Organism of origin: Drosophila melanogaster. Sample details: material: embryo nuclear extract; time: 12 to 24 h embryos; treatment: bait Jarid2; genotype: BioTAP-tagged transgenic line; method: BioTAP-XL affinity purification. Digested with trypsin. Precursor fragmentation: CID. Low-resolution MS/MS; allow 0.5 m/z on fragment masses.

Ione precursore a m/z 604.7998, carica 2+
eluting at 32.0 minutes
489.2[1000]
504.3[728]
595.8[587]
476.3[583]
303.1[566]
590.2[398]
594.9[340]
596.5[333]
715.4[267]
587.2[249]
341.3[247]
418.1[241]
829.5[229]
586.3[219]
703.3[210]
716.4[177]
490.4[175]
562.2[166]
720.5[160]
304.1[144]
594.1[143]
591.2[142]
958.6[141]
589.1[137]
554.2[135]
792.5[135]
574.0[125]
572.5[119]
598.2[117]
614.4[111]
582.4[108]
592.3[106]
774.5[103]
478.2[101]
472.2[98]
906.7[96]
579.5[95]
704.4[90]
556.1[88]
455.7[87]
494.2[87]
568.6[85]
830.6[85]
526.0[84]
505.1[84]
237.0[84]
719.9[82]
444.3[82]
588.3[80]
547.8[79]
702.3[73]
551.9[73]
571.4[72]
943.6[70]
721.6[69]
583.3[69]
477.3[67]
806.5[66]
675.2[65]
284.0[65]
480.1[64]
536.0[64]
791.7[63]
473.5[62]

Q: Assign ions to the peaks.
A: 303.1 = y2 +QR, 418.1 = y3 +D, 489.2 = y4 +A, 715.4 = y6 +LI, 829.5 = y7 +N, 958.6 = y8 +E, 494.2 = b4, 720.5 = b6 +LI, 472.2 = y4-NH3, 476.3 = b4-H2O, 702.3 = b6-H2O, 703.3 = b6-NH3, 774.5 = b7-NH3, 595.8 = parent-H2O 2+, 490.4 = y4 isotope, 704.4 = b6-NH3 isotope, 721.6 = b6 isotope, 830.6 = y7 isotope

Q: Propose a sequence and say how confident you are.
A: YSENLIADQR (99%)

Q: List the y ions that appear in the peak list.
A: y2, y3, y4, y6, y7 and y8.

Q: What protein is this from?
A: MAU2 chromatid cohesion factor homolog (Mau2, Q9VFC0), residues 562 to 571.

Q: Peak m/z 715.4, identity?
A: The signal at m/z 715.4 corresponds to y6, namely the last 6 residues (LIADQR), charge 1+.

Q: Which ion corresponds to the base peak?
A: The ion y4 gives the peak at m/z 489.2; it corresponds to the last 4 residues (ADQR), charge 1+.